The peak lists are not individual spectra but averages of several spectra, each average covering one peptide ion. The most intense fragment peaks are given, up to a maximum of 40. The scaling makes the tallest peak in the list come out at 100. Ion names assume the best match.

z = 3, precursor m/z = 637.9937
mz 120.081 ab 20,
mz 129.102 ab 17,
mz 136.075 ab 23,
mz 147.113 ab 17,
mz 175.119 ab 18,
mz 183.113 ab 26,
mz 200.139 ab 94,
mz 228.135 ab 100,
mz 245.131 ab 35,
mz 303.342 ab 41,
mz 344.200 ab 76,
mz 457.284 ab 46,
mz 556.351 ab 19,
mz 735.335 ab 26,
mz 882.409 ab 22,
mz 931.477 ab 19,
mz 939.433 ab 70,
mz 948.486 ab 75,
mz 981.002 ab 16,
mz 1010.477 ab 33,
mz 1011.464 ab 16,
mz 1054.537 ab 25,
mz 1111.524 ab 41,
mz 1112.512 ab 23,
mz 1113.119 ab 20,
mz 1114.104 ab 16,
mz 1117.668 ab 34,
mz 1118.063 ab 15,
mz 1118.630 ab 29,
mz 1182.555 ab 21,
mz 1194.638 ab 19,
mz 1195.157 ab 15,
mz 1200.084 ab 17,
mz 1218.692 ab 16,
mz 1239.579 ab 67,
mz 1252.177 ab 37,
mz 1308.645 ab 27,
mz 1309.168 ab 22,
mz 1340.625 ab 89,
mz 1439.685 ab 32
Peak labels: 175.119 -> y1; 735.335 -> y6; 882.409 -> y7; 939.433 -> y8; 1010.477 -> y9; 1111.524 -> y10; 1182.555 -> y11; 1239.579 -> y12; 1340.625 -> y13; 1439.685 -> y14; 120.081 -> F immonium; 1011.464 -> y9 13C; 1112.512 -> y10 13C
Peptide call: M(ox)IVLVTGATAGFGEC(cam)ITR
Probability correct: 99%
Modifications: oxidation on M1 and carbamidomethylation on C15
Formula: C82H138N22O26S2
Calculated mass: 1910.9594 Da
Matched intensity: 35%
Bonds covered: 10 of 17
Protein match: NADP-dependent 3-hydroxy acid dehydrogenase YdfG (ydfG, P39831)
Location: 1-18
Species: Escherichia coli

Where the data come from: Biological source: Escherichia coli. Note that fragmentation was by HCD.